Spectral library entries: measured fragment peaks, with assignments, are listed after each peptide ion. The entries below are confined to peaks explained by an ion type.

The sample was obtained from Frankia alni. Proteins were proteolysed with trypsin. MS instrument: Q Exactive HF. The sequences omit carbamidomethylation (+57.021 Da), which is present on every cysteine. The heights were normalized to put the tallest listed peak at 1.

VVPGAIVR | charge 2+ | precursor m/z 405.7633
70.066/0.41 (imm. P)
72.081/0.31 (imm. V)
86.097/0.20 (imm. L/I)
127.086/0.01 (internal PG-CO)
155.081/0.08 (internal PG)
171.149/0.45 (a2)
175.119/0.10 (y1)
199.144/0.15 (b2)
226.119/0.04 (internal PGA)
274.186/0.03 (y2)
306.695/1.00 (y6^2)
339.202/0.03 (internal PGAI)
387.271/0.03 (y3)
458.308/0.09 (y4)
515.330/0.37 (y5)
595.350/0.02 (y6-NH3)
612.383/0.39 (y6)
Conf.: very high, 99%